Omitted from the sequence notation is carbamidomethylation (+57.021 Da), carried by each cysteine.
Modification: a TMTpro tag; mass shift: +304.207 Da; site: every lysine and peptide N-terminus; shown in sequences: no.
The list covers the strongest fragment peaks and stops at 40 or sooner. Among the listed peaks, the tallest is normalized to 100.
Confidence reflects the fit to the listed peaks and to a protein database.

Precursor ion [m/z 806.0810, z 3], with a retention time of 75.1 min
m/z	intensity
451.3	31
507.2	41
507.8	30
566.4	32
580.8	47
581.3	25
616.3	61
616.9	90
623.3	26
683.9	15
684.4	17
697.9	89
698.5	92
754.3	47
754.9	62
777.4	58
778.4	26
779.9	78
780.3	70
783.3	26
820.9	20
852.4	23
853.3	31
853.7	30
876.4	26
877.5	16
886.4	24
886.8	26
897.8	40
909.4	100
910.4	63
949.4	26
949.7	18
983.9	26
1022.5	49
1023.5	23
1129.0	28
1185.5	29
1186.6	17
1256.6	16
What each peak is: 451.3 y1 | 507.2 b6^2 | 566.4 y2 | 580.8 b7^2 | 616.3 b8^2 | 623.3 y3 | 697.9 b9^2 | 754.3 b10^2 | 777.4 b4 | 778.4 b4 iso1 | 783.3 b11^2 | 820.9 y12^2 | 852.4 y5 | 876.4 b5 | 877.5 b5 iso1 | 897.8 b13^2 | 909.4 y6 | 910.4 y6 iso1 | 983.9 b15^2 | 1022.5 y7 | 1023.5 y7 iso1 | 1185.5 y8 | 1186.6 y8 iso1 | 1256.6 y9
Assignment: LDEDVHFAYIGNDGDK
Confidence: 0.99
Mass error: +0.3 ppm; Intensity explained: 59%; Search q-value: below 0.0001; Protein match: Ferric hydroxamate ABC transporter, periplasmic substrate binding protein FhuD (KY5_0692c, A0A291Q1U5); Residues: 258-273; Organism: Streptomyces formicae; Observed mass: 2415.221 Da; Order not fixed by the main ion series: L1-D4, N12-D13

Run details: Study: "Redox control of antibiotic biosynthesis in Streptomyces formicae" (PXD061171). Organism(s): Streptomyces formicae. The sample: material: whole-cell biomass; medium: SFM agar; time: 5 days growth. Proteins were proteolysed with trypsin. Peptides were fragmented with CID and the spectra were recorded on Orbitrap Eclipse. Low-resolution MS/MS; allow 0.5 m/z on fragment masses.